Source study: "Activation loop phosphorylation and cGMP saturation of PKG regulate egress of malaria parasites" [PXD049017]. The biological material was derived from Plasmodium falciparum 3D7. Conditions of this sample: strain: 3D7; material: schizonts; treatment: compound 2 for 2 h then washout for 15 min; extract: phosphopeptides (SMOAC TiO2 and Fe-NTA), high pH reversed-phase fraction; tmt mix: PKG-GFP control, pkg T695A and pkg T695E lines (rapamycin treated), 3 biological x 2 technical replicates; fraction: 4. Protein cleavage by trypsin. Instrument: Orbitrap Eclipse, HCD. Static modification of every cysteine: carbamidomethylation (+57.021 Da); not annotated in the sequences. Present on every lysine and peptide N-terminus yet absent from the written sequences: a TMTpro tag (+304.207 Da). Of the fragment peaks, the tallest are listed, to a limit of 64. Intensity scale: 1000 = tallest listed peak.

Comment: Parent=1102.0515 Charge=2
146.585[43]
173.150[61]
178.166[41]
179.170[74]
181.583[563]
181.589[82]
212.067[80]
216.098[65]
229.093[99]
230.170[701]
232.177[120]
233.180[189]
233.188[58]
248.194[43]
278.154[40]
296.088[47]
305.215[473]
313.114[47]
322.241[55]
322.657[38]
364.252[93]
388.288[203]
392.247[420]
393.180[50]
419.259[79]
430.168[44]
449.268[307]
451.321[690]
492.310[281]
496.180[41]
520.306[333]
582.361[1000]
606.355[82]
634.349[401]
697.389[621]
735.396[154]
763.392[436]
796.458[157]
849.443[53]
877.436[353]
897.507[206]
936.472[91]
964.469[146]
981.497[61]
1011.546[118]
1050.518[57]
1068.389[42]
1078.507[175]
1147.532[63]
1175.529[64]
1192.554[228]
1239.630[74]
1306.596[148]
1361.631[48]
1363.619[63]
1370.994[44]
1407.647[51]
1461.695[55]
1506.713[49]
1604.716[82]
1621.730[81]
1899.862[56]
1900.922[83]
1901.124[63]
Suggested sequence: SGANENSNNNTVDMK [high]
Elemental formula: C76[13C]14H149N23[15N]4O34S
Error: +2.4 ppm
Share of listed intensity explained: 70%
Bond coverage: 14 of 14
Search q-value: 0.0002
From protein: 26S proteasome regulatory subunit RPN2, putative (PF3D7_1466300, Q8IKH3)
Residues: 1087-1101
Stretches of unproven order: none
Peaks accounted for:
ion	m/z
y2	582.361
y1	451.321
y3	697.389
cleaved tag	305.215
b5	763.392
b1	392.247
b4	634.349
b6	877.436
b3	520.306
b2	449.268
a3	492.310
b9	1192.554
y5	897.507
b8	1078.507
y4	796.458
a5	735.396
b10	1306.596
b7	964.469
y6	1011.546
int(NN)	229.093
a1	364.252
a7	936.472
b13-NH3	1604.716
a4	606.355
b13	1621.730
y8	1239.630
int(NT)	216.098
b9-NH3	1175.529
a8	1050.518
a6	849.443
b11	1407.647
b12	1506.713
int(NSNN)	430.168